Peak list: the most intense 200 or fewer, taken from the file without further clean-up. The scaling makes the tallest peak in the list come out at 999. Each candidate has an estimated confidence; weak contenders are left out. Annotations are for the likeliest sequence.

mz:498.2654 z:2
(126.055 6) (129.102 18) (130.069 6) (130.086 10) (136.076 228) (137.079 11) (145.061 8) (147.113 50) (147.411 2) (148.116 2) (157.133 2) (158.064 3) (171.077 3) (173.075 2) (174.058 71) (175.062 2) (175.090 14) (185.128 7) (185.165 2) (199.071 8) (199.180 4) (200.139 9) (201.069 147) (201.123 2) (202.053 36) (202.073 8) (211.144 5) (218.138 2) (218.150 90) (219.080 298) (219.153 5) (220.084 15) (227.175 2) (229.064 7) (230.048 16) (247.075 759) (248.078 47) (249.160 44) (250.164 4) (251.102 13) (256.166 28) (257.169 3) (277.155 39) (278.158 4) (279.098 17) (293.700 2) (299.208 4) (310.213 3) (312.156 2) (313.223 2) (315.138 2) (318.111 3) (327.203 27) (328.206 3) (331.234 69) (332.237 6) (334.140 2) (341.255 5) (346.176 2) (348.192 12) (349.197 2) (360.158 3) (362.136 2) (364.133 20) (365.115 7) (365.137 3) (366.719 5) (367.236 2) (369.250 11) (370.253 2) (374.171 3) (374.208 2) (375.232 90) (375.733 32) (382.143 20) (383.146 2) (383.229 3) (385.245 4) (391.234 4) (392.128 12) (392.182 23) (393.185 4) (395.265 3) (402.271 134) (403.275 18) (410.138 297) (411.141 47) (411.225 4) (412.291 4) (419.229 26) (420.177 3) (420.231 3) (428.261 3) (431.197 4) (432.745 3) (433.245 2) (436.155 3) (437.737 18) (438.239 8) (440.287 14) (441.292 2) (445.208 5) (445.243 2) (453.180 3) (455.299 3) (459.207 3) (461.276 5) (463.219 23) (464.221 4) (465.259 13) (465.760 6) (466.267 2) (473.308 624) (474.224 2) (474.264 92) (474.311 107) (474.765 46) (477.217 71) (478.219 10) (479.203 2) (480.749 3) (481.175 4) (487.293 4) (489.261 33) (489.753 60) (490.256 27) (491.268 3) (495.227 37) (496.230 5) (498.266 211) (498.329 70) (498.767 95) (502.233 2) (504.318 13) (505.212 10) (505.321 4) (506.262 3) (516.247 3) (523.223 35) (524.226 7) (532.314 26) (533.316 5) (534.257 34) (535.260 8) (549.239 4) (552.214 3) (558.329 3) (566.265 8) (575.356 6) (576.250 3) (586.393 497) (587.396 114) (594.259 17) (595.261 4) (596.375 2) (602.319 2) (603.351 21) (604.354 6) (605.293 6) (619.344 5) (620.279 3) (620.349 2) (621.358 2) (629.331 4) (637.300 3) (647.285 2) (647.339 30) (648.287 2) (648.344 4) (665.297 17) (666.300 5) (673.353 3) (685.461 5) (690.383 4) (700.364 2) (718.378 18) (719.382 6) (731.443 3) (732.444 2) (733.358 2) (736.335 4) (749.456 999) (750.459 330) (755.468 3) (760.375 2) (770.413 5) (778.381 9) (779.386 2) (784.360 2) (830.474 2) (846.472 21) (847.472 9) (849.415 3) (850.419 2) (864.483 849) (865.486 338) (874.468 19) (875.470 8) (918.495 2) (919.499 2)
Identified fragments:
- 129.102: y1-H2O
- 130.086: y1-NH3
- 136.076: imm Y
- 137.079: imm Y 13C
- 147.113: y1
- 148.116: y1 13C
- 157.133: internal LA-CO
- 185.128: internal LA
- 200.139: y2-H2O
- 201.123: y2-NH3
- 218.150: y2
- 219.080: a2
- 219.153: y2 13C
- 220.084: a2 13C
- 229.064: b2-H2O
- 247.075: b2
- 248.078: b2 13C
- 249.160: internal YL-CO
- 250.164: internal YL-CO 13C
- 251.102: internal DY-CO
- 256.166: internal LAA
- 257.169: internal LAA 13C
- 277.155: internal YL
- 278.158: internal YL 13C
- 279.098: internal DY
- 293.700: y6++
- 313.223: y3-H2O
- 327.203: internal AALA
- 328.206: internal AALA 13C
- 331.234: y3
- 332.237: y3 13C
- 348.192: internal YLA
- 349.197: internal YLA 13C
- 366.719: y7-NH3++
- 369.250: internal LAAL
- 370.253: internal LAAL 13C
- 375.232: y7++
- 375.733: y7++ 13C
- 382.143: a3
- 383.146: a3 13C
- 385.245: y4-NH3
- 392.128: b3-H2O
- 392.182: internal DYL
- 393.185: internal DYL 13C
- 402.271: y4
- 403.275: y4 13C
- 410.138: b3
- 411.141: b3 13C
- 419.229: internal YLAA
- 420.231: internal YLAA 13C
- 432.745: y8++
- 433.245: y8++ 13C
- 463.219: internal DYLA
- 464.221: internal DYLA 13C
- 473.308: y5
- 474.311: y5 13C
- 489.261: precursor-H2O++
- 489.753: precursor-NH3++
- 490.256: precursor-NH3++ 13C
- 495.227: a4
- 496.230: a4 13C
- 498.266: precursor++
- 498.767: precursor++ 13C
- 505.212: b4-H2O
- 523.223: b4
- 524.226: b4 13C
- 566.265: a5
- 576.250: b5-H2O
- 586.393: y6
- 587.396: y6 13C
- 594.259: b5
- 595.261: b5 13C
- 637.300: a6
- 647.285: b6-H2O
- 665.297: b6
- 666.300: b6 13C
- 749.456: y7
- 750.459: y7 13C
- 760.375: b7-H2O
- 778.381: b7
- 779.386: b7 13C
- 846.472: y8-H2O
- 847.472: y8-H2O 13C
- 849.415: b8
- 850.419: b8 13C
- 864.483: y8
- 865.486: y8 13C
Match: MDYLAALAK [almost certain]
Modifications: none
Monoisotopic mass: 994.5158 Da
Mass error: +0.5 ppm
Explained intensity: 86%
Bonds covered: 8 of 8
Measured neutral mass: 994.516 Da

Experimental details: Sample conditions: run type: standard. The technique used to fragment the peptides was HCD. These are synthetic peptides, not a digest.